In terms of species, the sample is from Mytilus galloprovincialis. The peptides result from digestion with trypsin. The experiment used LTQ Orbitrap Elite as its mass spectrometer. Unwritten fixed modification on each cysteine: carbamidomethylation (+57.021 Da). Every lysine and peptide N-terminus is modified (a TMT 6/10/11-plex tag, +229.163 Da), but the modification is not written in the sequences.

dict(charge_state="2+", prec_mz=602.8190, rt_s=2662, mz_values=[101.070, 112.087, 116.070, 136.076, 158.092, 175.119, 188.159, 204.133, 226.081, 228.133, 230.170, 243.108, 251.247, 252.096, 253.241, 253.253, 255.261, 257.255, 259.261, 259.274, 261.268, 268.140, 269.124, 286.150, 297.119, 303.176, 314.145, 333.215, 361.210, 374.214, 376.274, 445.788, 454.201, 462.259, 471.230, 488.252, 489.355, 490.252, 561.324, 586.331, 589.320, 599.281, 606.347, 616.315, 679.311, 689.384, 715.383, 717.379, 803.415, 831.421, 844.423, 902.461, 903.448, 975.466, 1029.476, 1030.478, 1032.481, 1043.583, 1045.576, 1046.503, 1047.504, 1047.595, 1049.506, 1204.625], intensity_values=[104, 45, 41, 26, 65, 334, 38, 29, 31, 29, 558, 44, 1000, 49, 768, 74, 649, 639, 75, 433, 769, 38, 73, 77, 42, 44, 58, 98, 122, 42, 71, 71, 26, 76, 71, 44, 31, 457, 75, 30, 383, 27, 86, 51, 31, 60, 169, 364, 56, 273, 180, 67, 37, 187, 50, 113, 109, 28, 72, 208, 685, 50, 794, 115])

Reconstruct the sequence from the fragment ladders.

Precursor: m/z 602.8190; charge: 2+; neutral mass: 1203.623 Da.

The y ladder begins at 19.018 (water plus a proton) and is read from the C-terminus:
y1 175.119: +156.101 = R
y2 303.176: +128.057 = Q
y3 374.214: +71.038 = A
y4 488.252: +114.038 = N
y5 616.315: +128.063 = Q
y6 715.383: +99.068 = V
y7 844.423: +129.040 = E
Interval from the last y ion to the full peptide (MH+): 360.21 = M with the terminal +229.16

b series from the N-terminal end, starting value H+ (1.007):
b1 361.210: +360.203 = M with the terminal +229.16
b2 490.252: +129.042 = E
b3 589.320: +99.068 = V
b4 717.379: +128.059 = Q
b5 831.421: +114.042 = N
b6 902.461: +71.040 = A
Interval from the last b ion to the full peptide (MH+ less H2O): 284.16 = a gap consistent with Q + R

MEVQNAQR is the matched peptide, and its calculated mass is 1203.623 Da.

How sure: 99%
Peak assignments: {"immonium Q": 101.070, "immonium R-NH3": 112.087, "y(1)-NH3": 158.092, "y(1)": 175.119, "intact tag": 230.170, "y(2)-NH3": 286.150, "y(2)": 303.176, "int(QNA)": 314.145, "a(1)": 333.215, "b(1)": 361.210, "y(3)": 374.214, "a(2)": 462.259, "y(4)-NH3": 471.230, "y(4)": 488.252, "b(2)": 490.252, "a(3)": 561.324, "b(3)": 589.320, "y(5)": 616.315, "a(4)": 689.384, "y(6)": 715.383, "b(4)": 717.379, "b(5)": 831.421, "y(7)": 844.423, "b(6)": 902.461, "precursor": 1204.625}